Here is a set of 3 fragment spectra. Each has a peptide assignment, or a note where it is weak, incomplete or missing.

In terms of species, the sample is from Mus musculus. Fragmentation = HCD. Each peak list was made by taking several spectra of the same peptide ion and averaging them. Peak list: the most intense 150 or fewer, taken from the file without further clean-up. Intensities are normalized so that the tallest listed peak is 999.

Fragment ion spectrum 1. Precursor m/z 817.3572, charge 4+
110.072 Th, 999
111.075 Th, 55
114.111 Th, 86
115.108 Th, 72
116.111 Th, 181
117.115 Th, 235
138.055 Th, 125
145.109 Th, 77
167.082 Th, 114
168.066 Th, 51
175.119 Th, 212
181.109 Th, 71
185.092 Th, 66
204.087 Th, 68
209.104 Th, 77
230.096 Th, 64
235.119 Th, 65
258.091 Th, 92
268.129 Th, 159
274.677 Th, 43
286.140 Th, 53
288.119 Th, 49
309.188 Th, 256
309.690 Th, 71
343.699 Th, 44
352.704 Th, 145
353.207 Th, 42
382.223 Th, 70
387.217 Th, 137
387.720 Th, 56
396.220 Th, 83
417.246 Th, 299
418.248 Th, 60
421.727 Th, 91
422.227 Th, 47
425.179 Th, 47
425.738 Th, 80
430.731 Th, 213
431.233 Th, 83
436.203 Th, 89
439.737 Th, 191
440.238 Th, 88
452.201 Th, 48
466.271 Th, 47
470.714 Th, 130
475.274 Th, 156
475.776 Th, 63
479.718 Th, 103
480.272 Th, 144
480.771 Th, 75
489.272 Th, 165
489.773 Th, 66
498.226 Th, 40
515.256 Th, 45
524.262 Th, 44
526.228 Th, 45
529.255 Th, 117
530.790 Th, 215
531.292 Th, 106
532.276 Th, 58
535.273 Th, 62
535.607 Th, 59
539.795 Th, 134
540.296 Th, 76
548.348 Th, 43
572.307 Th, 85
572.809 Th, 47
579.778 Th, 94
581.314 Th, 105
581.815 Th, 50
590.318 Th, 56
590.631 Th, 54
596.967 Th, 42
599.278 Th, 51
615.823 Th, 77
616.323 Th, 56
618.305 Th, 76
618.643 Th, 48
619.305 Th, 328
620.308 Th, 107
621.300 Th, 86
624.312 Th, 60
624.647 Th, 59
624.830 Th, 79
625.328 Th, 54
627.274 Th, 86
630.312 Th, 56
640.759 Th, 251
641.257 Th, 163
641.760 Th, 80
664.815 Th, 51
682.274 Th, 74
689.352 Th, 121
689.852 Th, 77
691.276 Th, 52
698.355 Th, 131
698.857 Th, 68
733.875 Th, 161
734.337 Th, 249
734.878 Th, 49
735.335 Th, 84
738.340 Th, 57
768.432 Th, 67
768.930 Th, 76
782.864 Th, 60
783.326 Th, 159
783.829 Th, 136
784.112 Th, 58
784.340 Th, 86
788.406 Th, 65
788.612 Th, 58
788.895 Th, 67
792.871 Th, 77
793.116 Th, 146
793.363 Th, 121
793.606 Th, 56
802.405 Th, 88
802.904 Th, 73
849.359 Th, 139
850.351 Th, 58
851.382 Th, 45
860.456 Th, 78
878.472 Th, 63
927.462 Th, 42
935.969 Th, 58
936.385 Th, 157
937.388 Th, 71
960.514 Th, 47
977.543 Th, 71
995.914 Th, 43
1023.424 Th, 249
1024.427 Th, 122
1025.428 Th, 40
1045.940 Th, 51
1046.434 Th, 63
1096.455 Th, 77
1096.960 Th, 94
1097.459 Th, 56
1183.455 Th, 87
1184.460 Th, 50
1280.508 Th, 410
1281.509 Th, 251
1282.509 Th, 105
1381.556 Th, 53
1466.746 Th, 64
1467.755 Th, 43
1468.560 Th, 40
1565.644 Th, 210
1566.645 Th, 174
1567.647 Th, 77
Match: [iTRAQ4plex]-MK[iTRAQ4plex]S[Phospho]SSSVTTSEAHPSTPC[Carbamidomethyl]SSDDSDLER
Estimated confidence: favoured, 65%
Next best: [iTRAQ4plex]-MK[iTRAQ4plex]SS[Phospho]SSVTTSEAHPSTPC[Carbamidomethyl]SSDDSDLER [outside chance, 15%]; [iTRAQ4plex]-MK[iTRAQ4plex]SSS[Phospho]SVTTSEAHPSTPC[Carbamidomethyl]SSDDSDLER [outside chance, 15%]
Fragment matches for the leading candidate: {"110.072": "imm(H)", "1280.508": "y11", "619.305": "y5", "417.246": "y3", "309.188": "b3-H3PO4(2+)", "640.759": "y11(2+)", "1281.509": "y11 13C", "734.337": "y6", "1023.424": "y9", "117.115": "reporter ion", "175.119": "y1", "1565.644": "y14", "439.737": "b6-H3PO4(2+)", "116.111": "reporter ion", "1566.645": "y14 13C", "489.272": "b7-H3PO4(2+)", "641.257": "y11(2+) 13C", "733.875": "b12-H3PO4(2+)", "268.129": "internal-PST-H2O", "783.326": "y14(2+)", "936.385": "y8", "793.116": "p-H3PO4(4+) 13C", "352.704": "b4-H3PO4(2+)", "849.359": "y7", "783.829": "y14(2+) 13C", "539.795": "b8-H3PO4(2+)", "698.355": "b11-H3PO4(2+)", "1024.427": "y9 13C", "793.363": "p-H3PO4(4+) 13C2", "529.255": "b7-H2O(2+)", "167.082": "internal-PS-H2O", "620.308": "y5 13C", "1282.509": "y11 13C2", "479.718": "b6-H2O(2+)", "579.778": "b8-H2O(2+)", "1096.960": "y20(2+) 13C", "258.091": "internal-PC[Carbamidomethyl]", "436.203": "b5-H2O(2+)", "440.238": "b6-H3PO4(2+) 13C", "1183.455": "y10", "621.300": "y5 13C2", "784.340": "y14(2+) 13C2", "114.111": "reporter ion", "735.335": "y6 13C", "396.220": "b5-H3PO4(2+)", "641.760": "y11(2+) 13C2", "209.104": "internal-AH", "1567.647": "y14 13C2", "145.109": "cleaved tag", "792.871": "p-H3PO4(4+)", "1096.455": "y20(2+)", "540.296": "b8-H3PO4(2+) 13C", "682.274": "y12-H2O(2+)", "115.108": "reporter ion", "977.543": "b7-H3PO4", "309.690": "b3-H3PO4(2+) 13C", "181.109": "internal-AH-CO", "937.388": "y8 13C", "698.857": "b11-H3PO4(2+) 13C", "185.092": "internal-PS", "489.773": "b7-H3PO4(2+) 13C", "235.119": "internal-HP", "230.096": "internal-PC[Carbamidomethyl]-CO", "1466.746": "b12-H3PO4", "1046.434": "y19(2+) 13C", "878.472": "b6-H3PO4", "418.248": "y3 13C", "782.864": "b12(2+)", "850.351": "y7 13C", "532.276": "y4", "738.340": "b11-H2O(2+)", "1097.459": "y20(2+) 13C2", "590.318": "b9-H3PO4(2+)", "793.606": "p-H3PO4(4+) 13C3", "111.075": "imm(H) 13C", "286.140": "internal-PST", "1381.556": "y12", "691.276": "y12(2+)", "1045.940": "y19(2+)", "1184.460": "y10 13C", "288.119": "internal-SEA", "425.179": "y7(2+)", "548.348": "b2", "1467.755": "b12-H3PO4 13C", "274.677": "b2(2+)", "353.207": "b4-H3PO4(2+) 13C", "1025.428": "y9 13C2"}

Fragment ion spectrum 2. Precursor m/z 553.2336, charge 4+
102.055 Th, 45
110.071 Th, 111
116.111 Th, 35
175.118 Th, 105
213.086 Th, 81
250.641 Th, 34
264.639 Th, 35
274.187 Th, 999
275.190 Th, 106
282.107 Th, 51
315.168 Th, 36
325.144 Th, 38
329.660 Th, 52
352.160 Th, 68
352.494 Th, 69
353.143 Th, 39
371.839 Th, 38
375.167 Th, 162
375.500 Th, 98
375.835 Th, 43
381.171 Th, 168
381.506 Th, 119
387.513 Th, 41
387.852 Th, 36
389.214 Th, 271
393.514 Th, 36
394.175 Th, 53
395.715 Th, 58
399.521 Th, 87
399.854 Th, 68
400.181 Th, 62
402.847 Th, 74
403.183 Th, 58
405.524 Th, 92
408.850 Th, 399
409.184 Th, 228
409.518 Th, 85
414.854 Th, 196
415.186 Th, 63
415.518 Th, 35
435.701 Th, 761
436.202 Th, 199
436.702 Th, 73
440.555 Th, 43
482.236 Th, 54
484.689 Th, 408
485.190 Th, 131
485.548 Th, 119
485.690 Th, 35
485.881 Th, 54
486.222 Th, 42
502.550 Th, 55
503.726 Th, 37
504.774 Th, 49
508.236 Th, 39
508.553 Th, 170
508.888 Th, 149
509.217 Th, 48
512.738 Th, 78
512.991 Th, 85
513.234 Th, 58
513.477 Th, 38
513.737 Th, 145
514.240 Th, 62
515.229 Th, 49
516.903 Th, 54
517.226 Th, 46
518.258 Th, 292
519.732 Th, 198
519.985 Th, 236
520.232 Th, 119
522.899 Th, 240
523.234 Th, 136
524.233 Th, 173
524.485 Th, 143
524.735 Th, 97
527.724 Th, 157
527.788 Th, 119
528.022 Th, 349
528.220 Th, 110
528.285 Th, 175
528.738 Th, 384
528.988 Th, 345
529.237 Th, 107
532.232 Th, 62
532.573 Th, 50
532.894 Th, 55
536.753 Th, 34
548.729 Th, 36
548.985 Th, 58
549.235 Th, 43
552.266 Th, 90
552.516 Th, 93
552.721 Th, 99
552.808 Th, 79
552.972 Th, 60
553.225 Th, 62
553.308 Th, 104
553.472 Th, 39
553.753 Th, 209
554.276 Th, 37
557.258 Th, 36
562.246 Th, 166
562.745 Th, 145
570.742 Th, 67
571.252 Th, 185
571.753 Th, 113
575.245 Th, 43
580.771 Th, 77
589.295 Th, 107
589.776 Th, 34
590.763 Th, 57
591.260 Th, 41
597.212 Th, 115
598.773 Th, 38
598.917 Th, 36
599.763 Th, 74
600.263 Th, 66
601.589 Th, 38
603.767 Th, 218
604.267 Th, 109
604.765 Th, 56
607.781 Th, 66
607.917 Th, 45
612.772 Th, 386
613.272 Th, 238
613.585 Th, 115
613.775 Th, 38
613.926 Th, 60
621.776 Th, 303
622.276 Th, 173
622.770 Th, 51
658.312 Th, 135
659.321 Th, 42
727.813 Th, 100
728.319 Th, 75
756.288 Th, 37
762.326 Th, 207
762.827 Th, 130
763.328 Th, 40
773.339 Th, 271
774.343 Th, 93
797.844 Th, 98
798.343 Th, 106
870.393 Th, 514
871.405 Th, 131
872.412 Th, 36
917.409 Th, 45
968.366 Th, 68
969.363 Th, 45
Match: [iTRAQ4plex]-VM[Oxidation]HTQC[Carbamidomethyl]HSTPDS[Phospho]AEDVR
Estimated confidence: secure, 99%
Intensity explained: 56%; Cleavages seen: 12 of 16
Fragment matches: {"274.187": "y2", "435.701": "y8-H3PO4(2+)", "870.393": "y8-H3PO4", "484.689": "y8(2+)", "612.772": "b9-H2O(2+)", "528.738": "p-H3PO4(4+)", "528.988": "p-H3PO4(4+) 13C", "621.776": "b9(2+)", "518.258": "y4", "389.214": "y3", "773.339": "y7-H3PO4", "613.272": "b9-H2O(2+) 13C", "762.326": "b12-H3PO4(2+)", "436.202": "y8-H3PO4(2+) 13C", "414.854": "b9(3+)", "571.252": "b8(2+)", "622.276": "b9(2+) 13C", "381.171": "b8(3+)", "562.246": "b8-H2O(2+)", "562.745": "b8-H2O(2+) 13C", "658.312": "y6-H3PO4", "485.190": "y8(2+) 13C", "871.405": "y8-H3PO4 13C", "762.827": "b12-H3PO4(2+) 13C", "381.506": "b8(3+) 13C", "485.548": "b11(3+)", "571.753": "b8(2+) 13C", "110.071": "imm(H)", "529.237": "p-H3PO4(4+) 13C2", "589.295": "y5", "275.190": "y2 13C", "798.343": "b13-H3PO4(2+) 13C", "175.118": "y1", "727.813": "b11(2+)", "797.844": "b13-H3PO4(2+)", "774.343": "y7-H3PO4 13C", "213.086": "internal-PD", "728.319": "b11(2+) 13C", "436.702": "y8-H3PO4(2+) 13C2", "352.494": "b7(3+) 13C", "352.160": "b7(3+)", "968.366": "y8", "415.186": "internal-AEDV", "553.225": "p(4+)", "548.985": "p-H2O(4+) 13C", "485.881": "b11(3+) 13C", "329.660": "y6-H3PO4(2+)", "622.770": "b9(2+) 13C2", "102.055": "imm(E)", "917.409": "b6", "969.363": "y8 13C", "549.235": "p-H2O(4+) 13C2", "659.321": "y6-H3PO4 13C", "486.222": "y9-H3PO4(2+)", "763.328": "b12-H3PO4(2+) 13C2", "553.472": "p(4+) 13C", "613.775": "b9-H2O(2+) 13C2", "756.288": "y6", "548.729": "p-H2O(4+)", "315.168": "b4(2+)", "872.412": "y8-H3PO4 13C2", "485.690": "y8(2+) 13C2", "116.111": "reporter ion", "264.639": "b3(2+)"}

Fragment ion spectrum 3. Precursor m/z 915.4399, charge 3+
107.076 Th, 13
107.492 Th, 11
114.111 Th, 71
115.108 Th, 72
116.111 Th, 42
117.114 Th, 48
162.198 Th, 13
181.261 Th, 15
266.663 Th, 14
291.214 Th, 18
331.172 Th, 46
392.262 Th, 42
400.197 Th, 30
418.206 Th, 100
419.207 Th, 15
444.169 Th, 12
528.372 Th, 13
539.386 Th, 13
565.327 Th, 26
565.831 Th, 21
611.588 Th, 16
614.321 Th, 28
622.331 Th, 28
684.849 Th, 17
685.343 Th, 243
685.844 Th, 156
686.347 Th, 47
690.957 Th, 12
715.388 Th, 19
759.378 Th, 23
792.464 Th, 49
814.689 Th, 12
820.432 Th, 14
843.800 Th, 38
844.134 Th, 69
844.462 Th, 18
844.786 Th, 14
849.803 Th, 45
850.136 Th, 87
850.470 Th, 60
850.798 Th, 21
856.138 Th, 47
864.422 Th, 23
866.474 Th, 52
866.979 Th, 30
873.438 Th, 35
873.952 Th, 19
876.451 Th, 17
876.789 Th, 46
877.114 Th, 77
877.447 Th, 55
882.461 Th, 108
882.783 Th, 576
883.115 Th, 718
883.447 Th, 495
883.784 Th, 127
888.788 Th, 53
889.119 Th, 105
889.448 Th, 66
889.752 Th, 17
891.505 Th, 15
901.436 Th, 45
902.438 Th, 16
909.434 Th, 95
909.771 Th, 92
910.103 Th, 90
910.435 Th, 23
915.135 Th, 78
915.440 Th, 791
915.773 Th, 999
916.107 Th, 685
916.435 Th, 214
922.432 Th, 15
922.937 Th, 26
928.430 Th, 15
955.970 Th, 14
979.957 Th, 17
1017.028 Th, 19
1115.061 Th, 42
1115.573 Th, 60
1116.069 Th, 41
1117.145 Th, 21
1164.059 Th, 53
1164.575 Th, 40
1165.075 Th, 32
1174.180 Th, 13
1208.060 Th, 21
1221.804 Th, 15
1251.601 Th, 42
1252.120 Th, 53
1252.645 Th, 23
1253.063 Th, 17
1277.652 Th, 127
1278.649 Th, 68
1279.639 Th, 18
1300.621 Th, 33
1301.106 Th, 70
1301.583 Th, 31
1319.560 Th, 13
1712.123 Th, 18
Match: [iTRAQ4plex]-GESPVTADVSRGS[Phospho]PEC[Carbamidomethyl]VGLTETK[iTRAQ4plex]
Estimated confidence: probable, 90%
Next best: [iTRAQ4plex]-GESPVTADVS[Phospho]RGSPEC[Carbamidomethyl]VGLTETK[iTRAQ4plex] [outside chance, 5%]
Intensity explained: 80%; Cleavages seen: 13 of 22
Fragment matches for the leading candidate: {"915.773": "p(3+) 13C", "915.440": "p(3+)", "883.115": "p-H3PO4(3+) 13C", "916.107": "p(3+) 13C2", "882.783": "p-H3PO4(3+)", "883.447": "p-H3PO4(3+) 13C2", "685.343": "b13-H3PO4(2+)", "916.435": "p(3+) 13C3", "685.844": "b13-H3PO4(2+) 13C", "1277.652": "y10", "883.784": "p-H3PO4(3+) 13C3", "418.206": "b3", "909.434": "p-H2O(3+)", "909.771": "p-H2O(3+) 13C", "910.103": "p-H2O(3+) 13C2", "115.108": "reporter ion", "114.111": "reporter ion", "1278.649": "y10 13C", "1115.573": "y20-H3PO4(2+) 13C", "1164.059": "y20(2+)", "792.464": "y6", "117.114": "reporter ion", "686.347": "b13-H3PO4(2+) 13C2", "331.172": "b2", "901.436": "b8", "116.111": "reporter ion", "1115.061": "y20-H3PO4(2+)", "392.262": "y2", "1116.069": "y20-H3PO4(2+) 13C2", "1164.575": "y20(2+) 13C", "873.438": "y15-H3PO4(2+)", "1300.621": "b12", "1165.075": "y20(2+) 13C2", "400.197": "b3-H2O", "622.331": "y4", "614.321": "b5", "922.937": "y15(2+) 13C", "864.422": "y14-NH3(2+)", "910.435": "p-H2O(3+) 13C3", "715.388": "b6", "873.952": "y15-H3PO4(2+) 13C", "1017.028": "y18-H3PO4(2+)", "291.214": "y1", "1279.639": "y10 13C2", "979.957": "y16(2+)", "902.438": "b8 13C", "419.207": "b3 13C", "922.432": "y15(2+)", "891.505": "y7"}